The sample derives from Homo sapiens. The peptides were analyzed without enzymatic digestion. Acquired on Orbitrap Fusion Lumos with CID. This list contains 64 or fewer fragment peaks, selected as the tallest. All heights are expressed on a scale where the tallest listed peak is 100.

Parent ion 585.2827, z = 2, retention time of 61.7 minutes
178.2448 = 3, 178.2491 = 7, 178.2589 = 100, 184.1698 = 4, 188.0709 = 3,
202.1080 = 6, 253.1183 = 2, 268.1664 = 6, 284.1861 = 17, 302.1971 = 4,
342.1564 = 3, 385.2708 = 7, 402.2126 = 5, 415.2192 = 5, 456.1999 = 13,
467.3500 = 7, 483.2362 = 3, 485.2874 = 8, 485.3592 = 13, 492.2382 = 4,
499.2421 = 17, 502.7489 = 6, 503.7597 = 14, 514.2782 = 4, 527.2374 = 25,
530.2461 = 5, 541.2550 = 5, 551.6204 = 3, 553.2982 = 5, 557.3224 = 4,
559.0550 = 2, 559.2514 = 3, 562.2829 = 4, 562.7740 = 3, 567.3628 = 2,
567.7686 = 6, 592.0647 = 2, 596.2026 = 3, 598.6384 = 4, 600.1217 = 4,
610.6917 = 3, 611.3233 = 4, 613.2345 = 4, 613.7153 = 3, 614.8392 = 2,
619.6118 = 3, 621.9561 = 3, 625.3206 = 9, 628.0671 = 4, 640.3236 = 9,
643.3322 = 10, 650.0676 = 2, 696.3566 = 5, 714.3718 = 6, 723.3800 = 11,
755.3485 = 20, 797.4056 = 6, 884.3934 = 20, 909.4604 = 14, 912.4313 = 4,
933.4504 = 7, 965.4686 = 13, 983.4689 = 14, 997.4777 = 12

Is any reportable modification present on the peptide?
No, there is none to report.

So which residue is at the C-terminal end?
Tryptophan, written W.

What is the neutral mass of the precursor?
That works out to 1168.551 Da: (m/z − 1.00728) × 2.

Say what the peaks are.
342.1564 [y2], 456.1999 [y3], 527.2374 [y4], 640.3236 [y5], 755.3485 [y6], 884.3934 [y7], 997.4777 [y8], 499.2421 [y8²⁺], 415.2192 [b4], 530.2461 [b5], 643.3322 [b6], 714.3718 [b7], 965.4686 [b9], 483.2362 [b9²⁺], 541.2550 [y9-NH3²⁺], 268.1664 [b3-H2O], 625.3206 [b6-H2O], 696.3566 [b7-H2O]

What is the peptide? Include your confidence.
{"ATIEDIANHW": 0.99}
Further peaks fit a co-eluting peptide: SVADWKVM[Oxidation]AF, 2+, precursor 585.29. Ions: 559.2514 [b5], 611.3233 [y5], 797.4056 [y6], 912.4313 [y7], 933.4504 [b8], 983.4689 [y8]